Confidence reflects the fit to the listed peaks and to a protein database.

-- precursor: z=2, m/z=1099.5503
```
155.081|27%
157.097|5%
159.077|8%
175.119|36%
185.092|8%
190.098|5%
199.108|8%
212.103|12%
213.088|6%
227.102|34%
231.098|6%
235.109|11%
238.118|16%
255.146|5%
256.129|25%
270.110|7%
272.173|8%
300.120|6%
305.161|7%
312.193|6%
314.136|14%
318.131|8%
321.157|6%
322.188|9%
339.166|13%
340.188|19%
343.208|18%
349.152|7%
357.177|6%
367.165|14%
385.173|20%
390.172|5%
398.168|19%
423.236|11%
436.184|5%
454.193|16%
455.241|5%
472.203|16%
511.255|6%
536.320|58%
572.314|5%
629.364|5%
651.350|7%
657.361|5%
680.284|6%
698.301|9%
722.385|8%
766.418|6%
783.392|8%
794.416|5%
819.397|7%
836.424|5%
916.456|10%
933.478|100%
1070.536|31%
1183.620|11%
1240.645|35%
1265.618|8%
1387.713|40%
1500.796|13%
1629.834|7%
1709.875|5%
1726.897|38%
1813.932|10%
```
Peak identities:
* 155.081 = b2
* 157.097 = internal SP-CO
* 159.077 = internal GT
* 175.119 = y1
* 185.092 = internal SP
* 199.108 = internal PE-CO
* 212.103 = internal PN
* 213.088 = internal TE-H2O
* 227.102 = internal PE
* 231.098 = internal TE
* 238.118 = b3-H2O
* 256.129 = b3
* 300.120 = internal TES-H2O
* 305.161 = y2-NH3
* 314.136 = internal ESP
* 318.131 = internal TES
* 322.188 = y2
* 340.188 = internal PEI
* 357.177 = a4
* 367.165 = b4-H2O
* 385.173 = b4
* 398.168 = internal PNAD
* 423.236 = y3
* 454.193 = b5-H2O
* 455.241 = internal FGLH
* 472.203 = b5
* 511.255 = internal PNADI
* 536.320 = y4
* 651.350 = y5
* 657.361 = internal PEIFGL
* 680.284 = b7-H2O
* 698.301 = b7
* 722.385 = y6
* 819.397 = y7-NH3
* 836.424 = y7
* 916.456 = y8-NH3
* 933.478 = y8
* 1070.536 = y9
* 1183.620 = y10
* 1240.645 = y11
* 1265.618 = b12
* 1387.713 = y12
* 1500.796 = y13
* 1629.834 = y14
* 1709.875 = y15-NH3
* 1726.897 = y15
* 1813.932 = y16
First choice: PGTESPEIFGLHPNADITFR
Est. probability: 99%
Modified residues: none
Chemical formula: C99H148N26O31
Calculated mass: 2197.0804 Da
Precursor mass error: +2.6 ppm
Explained intensity: 86%
Observed mass: 2197.086 Da
Peptide ends: one end was not made by the enzyme
Stretches of unproven order: P1-G2

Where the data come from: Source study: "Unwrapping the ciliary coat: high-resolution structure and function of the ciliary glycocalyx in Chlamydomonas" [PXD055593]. The biological source of the sample is Chlamydomonas reinhardtii. Protease for the digest: trypsin. Fragment spectra were generated by HCD and measured on Q Exactive HF.